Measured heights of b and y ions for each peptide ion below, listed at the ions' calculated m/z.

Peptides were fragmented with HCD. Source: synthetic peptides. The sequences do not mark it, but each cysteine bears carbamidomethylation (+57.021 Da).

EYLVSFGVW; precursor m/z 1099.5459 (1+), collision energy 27
205.097 <24> y1
293.113 <63> b2
304.166 <33> y2
361.187 <8> y3
406.197 <100> b3
505.266 <32> b4
508.255 <29> y4
592.298 <26> b5
595.287 <20> y5
694.356 <13> y6
739.366 <10> b6
796.388 <67> b7
807.440 <3> y7
895.456 <28> b8

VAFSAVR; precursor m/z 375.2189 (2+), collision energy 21
171.113 <40> b2
175.119 <2> y1
274.187 <2> y2
290.166 <16> y5 2+
318.181 <2> b3
325.685 <1> y6 2+
345.224 <8> y3
432.257 <28> y4
579.325 <100> y5
650.362 <37> y6

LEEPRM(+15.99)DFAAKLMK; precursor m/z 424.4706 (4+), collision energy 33
147.113 <100> y1
243.134 <56> b2
260.170 <5> y4 2+
278.153 <70> y2
295.688 <16> y5 2+
331.207 <46> y6 2+
372.177 <5> b3
391.237 <63> y3
404.741 <28> y7 2+
441.902 <25> y11 3+
444.200 <3> b7 2+
519.332 <33> y4
535.772 <2> y9 2+
590.369 <85> y5
613.823 <5> y10 2+
652.819 <4> b11 2+
661.407 <72> y6
662.349 <65> y11 2+
726.871 <4> y12 2+
808.475 <8> y7
887.393 <3> b7
923.502 <2> y8

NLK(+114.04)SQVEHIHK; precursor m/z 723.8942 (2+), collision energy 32
147.113 <18> y1
284.172 <33> y2
397.256 <12> y3
470.272 <49> b3
534.315 <20> y4
557.304 <7> b4
610.331 <39> y9 2+
663.357 <27> y5
762.426 <18> y6
890.484 <15> y7
913.474 <8> b7
977.516 <100> y8
1050.533 <13> b8
1163.617 <18> b9
1219.654 <37> y9

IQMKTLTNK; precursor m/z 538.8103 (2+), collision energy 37
147.113 <44> y1
242.150 <100> b2
261.156 <38> y2
352.719 <3> y6 2+
362.203 <50> y3
373.190 <7> b3
418.239 <6> y7 2+
465.758 <2> b8 2+
475.287 <26> y4
482.268 <11> y8 2+
501.285 <4> b4
576.335 <67> y5
602.333 <11> b5
704.430 <51> y6
715.417 <3> b6
835.471 <99> y7
930.508 <3> b8
963.529 <16> y8

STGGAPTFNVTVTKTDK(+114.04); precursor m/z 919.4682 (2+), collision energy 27
189.087 <2> b2
261.156 <13> y1
303.130 <10> b4
374.167 <20> b5
376.183 <10> y2
471.220 <2> b6
477.230 <16> y3
572.267 <2> b7
605.325 <15> y4
633.838 <1> y10 2+
684.362 <2> y11 2+
706.373 <42> y5
719.336 <6> b8
732.888 <100> y12 2+
768.407 <13> y13 2+
789.394 <7> b16 2+
796.918 <4> y14 2+
805.441 <17> y6
825.428 <13> y15 2+
833.379 <3> b9
875.952 <2> y16 2+
906.489 <58> y7
932.447 <9> b10
1005.557 <19> y8
1033.495 <2> b11
1119.600 <30> y9
1132.563 <3> b12
1233.611 <1> b13
1266.669 <14> y10
1361.706 <3> b14
1367.717 <7> y11
1462.754 <2> b15
1464.769 <60> y12
1535.806 <1> y13
1577.781 <5> b16
1649.849 <2> y15

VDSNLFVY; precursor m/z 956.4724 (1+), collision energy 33
182.081 <2> y1
215.103 <3> b2
281.150 <8> y2
302.135 <20> b3
416.178 <48> b4
529.262 <100> b5
676.330 <16> b6
775.398 <5> b7

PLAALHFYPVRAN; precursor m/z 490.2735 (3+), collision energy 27
133.061 <3> y1
211.144 <24> b2
278.664 <12> y5 2+
282.181 <6> b3
302.184 <61> b6 2+
353.218 <10> b4
360.199 <5> y3
375.719 <44> b7 2+
457.250 <11> b8 2+
459.267 <3> y4
466.302 <13> b5
502.259 <26> y8 2+
555.311 <2> b10 2+
556.320 <80> y5
558.801 <8> y9 2+
594.320 <9> y10 2+
603.361 <19> b6
629.838 <100> y11 2+
686.380 <59> y12 2+
719.383 <34> y6
750.430 <5> b7
866.452 <24> y7
913.493 <1> b8
1003.511 <4> y8

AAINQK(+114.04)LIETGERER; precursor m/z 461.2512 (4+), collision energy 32
143.081 <14> b2
175.119 <10> y1
230.635 <3> y3 2+
256.166 <4> b3
304.162 <3> y2
323.667 <3> y5 2+
370.208 <2> b4
374.191 <32> y6 2+
438.712 <48> y7 2+
448.913 <2> y10 3+
460.263 <4> y3
491.599 <6> y11 3+
495.254 <98> y8 2+
498.267 <5> b5
529.613 <9> y12 3+
548.311 <2> b9 2+
551.796 <100> y9 2+
567.308 <6> y13 3+
646.327 <2> y5
672.865 <29> y10 2+
736.894 <30> y11 2+
740.405 <4> b6
747.374 <4> y6
793.916 <43> y12 2+
853.489 <3> b7
876.417 <2> y7

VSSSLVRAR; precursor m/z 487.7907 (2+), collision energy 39
175.119 <100> y1
187.108 <21> b2
246.156 <18> y2
251.166 <3> y4 2+
307.708 <4> y5 2+
351.224 <6> y6 2+
394.741 <22> y7 2+
402.257 <4> y3
438.257 <54> y8 2+
474.256 <5> b5
501.326 <8> y4
614.410 <3> y5
701.442 <9> y6
729.425 <10> b7
788.474 <13> y7
800.462 <4> b8
875.506 <20> y8